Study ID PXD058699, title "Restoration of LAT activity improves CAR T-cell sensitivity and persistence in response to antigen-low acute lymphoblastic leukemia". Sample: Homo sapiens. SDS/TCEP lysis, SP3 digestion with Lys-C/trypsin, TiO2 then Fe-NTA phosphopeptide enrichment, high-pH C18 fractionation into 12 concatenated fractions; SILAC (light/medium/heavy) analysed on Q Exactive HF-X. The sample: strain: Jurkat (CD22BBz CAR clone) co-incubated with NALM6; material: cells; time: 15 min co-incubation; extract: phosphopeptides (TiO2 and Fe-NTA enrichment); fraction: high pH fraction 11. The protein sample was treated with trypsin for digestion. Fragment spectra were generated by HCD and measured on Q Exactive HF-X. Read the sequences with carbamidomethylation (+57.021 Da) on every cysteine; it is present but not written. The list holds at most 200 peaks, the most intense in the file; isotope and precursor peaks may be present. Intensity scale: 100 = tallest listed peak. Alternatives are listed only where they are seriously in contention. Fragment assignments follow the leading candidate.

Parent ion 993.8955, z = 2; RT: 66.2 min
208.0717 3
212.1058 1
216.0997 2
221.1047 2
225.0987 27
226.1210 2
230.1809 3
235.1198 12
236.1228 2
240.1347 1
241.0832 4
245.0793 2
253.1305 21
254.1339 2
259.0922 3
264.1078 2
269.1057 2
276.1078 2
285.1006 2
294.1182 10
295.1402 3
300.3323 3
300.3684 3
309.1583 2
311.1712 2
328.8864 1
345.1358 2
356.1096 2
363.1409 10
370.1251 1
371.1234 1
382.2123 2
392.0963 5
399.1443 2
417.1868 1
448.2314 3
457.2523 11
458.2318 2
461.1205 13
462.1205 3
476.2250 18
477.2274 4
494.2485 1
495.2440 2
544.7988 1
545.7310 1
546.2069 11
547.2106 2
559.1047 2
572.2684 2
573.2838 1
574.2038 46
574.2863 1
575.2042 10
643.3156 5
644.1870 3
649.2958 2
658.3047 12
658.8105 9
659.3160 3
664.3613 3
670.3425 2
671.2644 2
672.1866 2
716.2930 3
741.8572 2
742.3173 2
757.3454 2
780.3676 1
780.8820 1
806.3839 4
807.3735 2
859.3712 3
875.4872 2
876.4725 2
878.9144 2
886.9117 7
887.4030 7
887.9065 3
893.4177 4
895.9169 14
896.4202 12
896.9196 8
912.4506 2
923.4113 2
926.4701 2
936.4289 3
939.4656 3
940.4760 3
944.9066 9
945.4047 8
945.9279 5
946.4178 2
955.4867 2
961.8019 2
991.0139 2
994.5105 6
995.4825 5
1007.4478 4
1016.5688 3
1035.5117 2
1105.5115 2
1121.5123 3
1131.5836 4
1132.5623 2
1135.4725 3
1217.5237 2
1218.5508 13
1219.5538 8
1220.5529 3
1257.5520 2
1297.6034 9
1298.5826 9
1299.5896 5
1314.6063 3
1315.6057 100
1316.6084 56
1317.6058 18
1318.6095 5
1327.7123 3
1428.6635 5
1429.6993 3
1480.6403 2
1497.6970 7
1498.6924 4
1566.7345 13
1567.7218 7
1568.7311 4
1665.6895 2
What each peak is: 1315.6057 (y11); 1316.6084 (y11 M+1); 574.2038 (b5-H3PO4); 225.0987 (b2); 1317.6058 (y11 M+2); 1218.5508 (y10); 461.1205 (b4-H3PO4); 658.3047 (y11 2+); 457.2523 (y3); 575.2042 (b5-H3PO4 M+1); 294.1182 (b3-H3PO4); 1297.6034 (y11-H2O); 944.9066 (prec-H3PO4 2+); 658.8105 (y11 2+ M+1); 1298.5826 (y11-NH3); 945.4047 (prec-H3PO4 2+ M+1); 1219.5538 (y10 M+1); 1497.6970 (y13-H3PO4); 1299.5896 (y11-NH3 M+1); 392.0963 (b3); 1428.6635 (y12); 1318.6095 (y11 M+3); 643.3156 (y5); 1498.6924 (y13-H3PO4 M+1); 806.3839 (y6); 1007.4478 (y8); 893.4177 (y7); 1220.5529 (y10 M+2); 659.3160 (y11 2+ M+2); 644.1870 (a5); 1121.5123 (y9); 462.1205 (b4-H3PO4 M+1); 671.2644 (b6-H3PO4); 572.2684 (y4); 649.2958 (y11-H2O 2+); 309.1583 (int PPN); 559.1047 (b4); 672.1866 (b5)
Top candidate: SHS(+79.97)S(+79.97)LPPNNSYADFER(+6.02) 0.95
Mods: phosphorylation on S3, phosphorylation on S4 and a heavy SILAC label on R16; Formula: C72[13C]6H115N23O34P2; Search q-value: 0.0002; Taxon: Homo sapiens; Measured neutral mass: 1985.776 Da